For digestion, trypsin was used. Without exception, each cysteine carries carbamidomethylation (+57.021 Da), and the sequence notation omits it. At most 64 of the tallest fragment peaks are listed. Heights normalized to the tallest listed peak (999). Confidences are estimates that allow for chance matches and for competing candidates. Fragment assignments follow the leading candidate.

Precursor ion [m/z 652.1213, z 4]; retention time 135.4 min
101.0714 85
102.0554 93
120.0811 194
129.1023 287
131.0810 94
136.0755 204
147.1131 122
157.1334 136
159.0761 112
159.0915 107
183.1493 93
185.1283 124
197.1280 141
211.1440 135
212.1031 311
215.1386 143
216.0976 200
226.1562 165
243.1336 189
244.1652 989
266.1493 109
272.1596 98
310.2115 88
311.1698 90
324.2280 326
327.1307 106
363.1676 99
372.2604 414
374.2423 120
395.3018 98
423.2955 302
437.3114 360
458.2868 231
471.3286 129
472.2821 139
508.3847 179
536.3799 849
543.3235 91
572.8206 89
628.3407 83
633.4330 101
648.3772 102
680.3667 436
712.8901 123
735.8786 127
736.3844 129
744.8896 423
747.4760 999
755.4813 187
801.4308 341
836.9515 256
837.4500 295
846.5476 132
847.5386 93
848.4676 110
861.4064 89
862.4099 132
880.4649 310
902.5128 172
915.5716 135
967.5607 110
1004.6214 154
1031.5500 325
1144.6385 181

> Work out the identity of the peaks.
b7 at 747.4760, y2 at 244.1652, b5 at 536.3799, y12 2+ at 680.3667, y13 2+ at 744.8896, y3 at 372.2604, internal PLLL at 437.3114, y14 2+ at 801.4308, internal PLL at 324.2280, y9 at 1031.5500, internal PN at 212.1031, y16 2+ at 880.4649, b4 at 423.2955, y15 2+ isotope at 837.4500, y1-H2O at 129.1023, y15 2+ at 836.9515, internal SQ at 216.0976, internal LE at 243.1336, y7 at 755.4813, y10 at 1144.6385, a5 at 508.3847, y8 at 902.5128, y2-H2O at 226.1562, b10 at 1004.6214, internal LE-CO at 215.1386, b2 at 197.1280, internal AL-CO at 157.1334, b9-H2O at 915.5716, internal PL at 211.1440, b8 at 846.5476, y4 at 471.3286, y13-H2O 2+ isotope at 736.3844, y13-H2O 2+ at 735.8786, internal AL at 185.1283, y13-CH4SO 2+ at 712.8901, y1 at 147.1131, internal SA at 159.0761, y9-CH4SO at 967.5607, y16-CH4SO 2+ at 848.4676, b6 at 633.4330, internal SAL at 272.1596, a4 at 395.3018, internal SA-CO at 131.0810, E immonium at 102.0554, internal PL-CO at 183.1493, internal PNV at 311.1698, y10 2+ at 572.8206, b3 at 310.2115, Q immonium at 101.0714, y11-NH3 2+ at 628.3407

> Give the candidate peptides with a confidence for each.
VPLLLPNVSALESQIEM[Oxidation]GNIVKPK (probable, 95%); alternatively PVLLLPNVSALESQIEM[Oxidation]GNIVKPK (outside chance, 5%)
The order of two neighbouring residues is in doubt.